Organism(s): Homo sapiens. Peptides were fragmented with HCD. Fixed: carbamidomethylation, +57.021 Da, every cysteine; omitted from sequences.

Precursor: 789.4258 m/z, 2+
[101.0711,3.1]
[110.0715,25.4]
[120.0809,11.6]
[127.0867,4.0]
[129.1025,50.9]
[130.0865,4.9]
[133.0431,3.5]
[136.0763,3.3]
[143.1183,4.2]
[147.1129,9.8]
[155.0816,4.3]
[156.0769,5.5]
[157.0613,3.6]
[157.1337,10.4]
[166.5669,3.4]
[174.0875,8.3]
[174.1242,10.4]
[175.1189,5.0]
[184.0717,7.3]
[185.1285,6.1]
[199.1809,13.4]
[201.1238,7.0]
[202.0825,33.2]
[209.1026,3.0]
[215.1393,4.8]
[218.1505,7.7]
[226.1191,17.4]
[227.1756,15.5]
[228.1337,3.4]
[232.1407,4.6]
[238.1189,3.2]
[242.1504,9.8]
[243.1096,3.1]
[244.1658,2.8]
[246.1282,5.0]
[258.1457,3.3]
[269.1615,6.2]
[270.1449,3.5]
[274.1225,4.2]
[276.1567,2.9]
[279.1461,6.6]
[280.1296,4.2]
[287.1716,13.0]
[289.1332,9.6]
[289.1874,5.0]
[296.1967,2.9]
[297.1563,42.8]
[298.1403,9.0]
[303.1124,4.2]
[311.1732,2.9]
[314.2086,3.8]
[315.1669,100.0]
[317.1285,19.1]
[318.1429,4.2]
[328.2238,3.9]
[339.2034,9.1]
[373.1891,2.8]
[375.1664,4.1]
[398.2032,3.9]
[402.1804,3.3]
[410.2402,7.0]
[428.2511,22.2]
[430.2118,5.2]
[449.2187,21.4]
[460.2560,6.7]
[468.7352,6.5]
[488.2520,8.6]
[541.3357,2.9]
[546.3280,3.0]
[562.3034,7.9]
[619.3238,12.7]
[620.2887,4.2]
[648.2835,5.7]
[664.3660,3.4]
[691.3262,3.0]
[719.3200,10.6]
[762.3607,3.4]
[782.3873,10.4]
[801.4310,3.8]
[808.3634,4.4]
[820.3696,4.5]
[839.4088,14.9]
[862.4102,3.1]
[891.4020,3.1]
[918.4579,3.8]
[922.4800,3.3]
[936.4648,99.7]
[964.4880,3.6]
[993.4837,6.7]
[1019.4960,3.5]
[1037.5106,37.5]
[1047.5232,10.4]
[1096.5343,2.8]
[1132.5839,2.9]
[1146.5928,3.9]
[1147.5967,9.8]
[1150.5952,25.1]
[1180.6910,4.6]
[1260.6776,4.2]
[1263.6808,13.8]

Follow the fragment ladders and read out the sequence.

Precursor (2+) at m/z 789.4258: neutral mass 1576.837 Da.

y series read C-terminus first; origin at water plus a proton (19.018):
y1 147.1129: +128.0951 = K
y2 218.1505: +71.0376 = A
y3 289.1874: +71.0369 = A
y4 449.2187: +160.0313 = C(+57.02)
y5 562.3034: +113.0847 = L/I
y6 619.3238: +57.0204 = G
y7 782.3873: +163.0635 = Y
y8 839.4088: +57.0215 = G
y9 936.4648: +97.0560 = P
y10 1037.5106: +101.0458 = T
y11 1150.5952: +113.0846 = L/I
y12 1263.6808: +113.0856 = L/I
From the final y ion to the full peptide (MH+): 314.16 = perhaps K + W (order unknown)

b ladder as read from the N-terminus, with a proton (1.007) as the base:
b2 202.0825: +201.0752 = perhaps N + S (order unknown)
b3 315.1669: +113.0844 = L/I
b4 428.2511: +113.0842 = L/I
b5 541.3357: +113.0846 = L/I

Putting the steps together: [201.0752 Da]LLLTPGYGLCAAK. This is not a full sequence. Each L may be isoleucine.

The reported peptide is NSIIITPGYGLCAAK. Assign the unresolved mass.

201.0752: NS, 201.075 by calculation
Calculated mass 1576.828 Da; observed 1576.837 Da.

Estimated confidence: 0.99
Assignments: y1 at 147.1129, y2 at 218.1505, y3 at 289.1874, y4 at 449.2187, y5 at 562.3034, y6 at 619.3238, y7 at 782.3873, y8 at 839.4088, y9 at 936.4648, y9²⁺ at 468.7352, y10 at 1037.5106, y11 at 1150.5952, y12 at 1263.6808, b2 at 202.0825, b3 at 315.1669, b4 at 428.2511, b5 at 541.3357, y1-H2O at 129.1025, y1-NH3 at 130.0865, y2-NH3 at 201.1238, y10-H2O at 1019.4960, y11-H2O at 1132.5839, b2-H2O at 184.0717, b3-H2O at 297.1563, b3-NH3 at 298.1403, b4-H2O at 410.2402, a2 at 174.0875, a3 at 287.1716, internal-PG-CO at 127.0867, internal-PG at 155.0816, internal-II-CO at 199.1809, internal-IT at 215.1393, internal-II at 227.1756, internal-LC-CO at 246.1282, internal-LC at 274.1225, internal-SII-H2O at 296.1967, internal-CAA at 303.1124, internal-SII at 314.2086, internal-PGY at 318.1429, internal-IIT at 328.2238, internal-PGYG at 375.1664, internal-GLCA at 402.1804, internal-PGYGL at 488.2520, internal-PGYGLC at 648.2835, C(cam) immonium at 133.0431, Y immonium at 136.0763